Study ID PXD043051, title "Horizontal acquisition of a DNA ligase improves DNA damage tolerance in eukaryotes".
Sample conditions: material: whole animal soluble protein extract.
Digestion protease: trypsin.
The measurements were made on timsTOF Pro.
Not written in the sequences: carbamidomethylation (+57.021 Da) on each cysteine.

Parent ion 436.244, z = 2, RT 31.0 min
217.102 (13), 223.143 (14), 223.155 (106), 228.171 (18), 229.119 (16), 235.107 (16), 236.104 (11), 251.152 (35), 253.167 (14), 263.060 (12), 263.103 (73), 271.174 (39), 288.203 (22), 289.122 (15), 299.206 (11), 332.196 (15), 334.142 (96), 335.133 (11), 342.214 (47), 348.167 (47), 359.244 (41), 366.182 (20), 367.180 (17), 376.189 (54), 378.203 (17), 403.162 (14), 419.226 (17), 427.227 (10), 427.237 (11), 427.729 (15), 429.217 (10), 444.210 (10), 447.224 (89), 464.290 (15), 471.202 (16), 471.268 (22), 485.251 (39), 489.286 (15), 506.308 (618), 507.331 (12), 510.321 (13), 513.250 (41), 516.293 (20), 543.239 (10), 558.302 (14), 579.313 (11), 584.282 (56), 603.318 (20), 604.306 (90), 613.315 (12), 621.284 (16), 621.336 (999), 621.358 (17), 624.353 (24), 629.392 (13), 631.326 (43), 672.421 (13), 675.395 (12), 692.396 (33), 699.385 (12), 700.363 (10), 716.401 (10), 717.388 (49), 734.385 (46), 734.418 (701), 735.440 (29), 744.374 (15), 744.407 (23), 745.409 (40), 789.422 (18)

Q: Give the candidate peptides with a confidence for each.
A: HIDFALR, confident

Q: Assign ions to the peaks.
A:
a2+: 223.155
ID internal: 229.119
DF-CO internal: 235.107
b2+: 251.152
DF internal: 263.103
y2-NH3+: 271.174
y2+: 288.203
FAL internal: 332.196
DFA internal: 334.142
y3-NH3+: 342.214
b3-H2O+: 348.167
y3+: 359.244
b3+: 366.182
IDF internal: 376.189
precursor-H2O++: 427.237
precursor-NH3++: 427.729
IDFA internal: 447.224
a4+: 485.251
y4-NH3+: 489.286
y4+: 506.308
b4+: 513.250
b5+: 584.282
y5-H2O+: 603.318
y5-NH3+: 604.306
y5+: 621.336
y6-H2O+: 716.401
y6-NH3+: 717.388
y6+: 734.418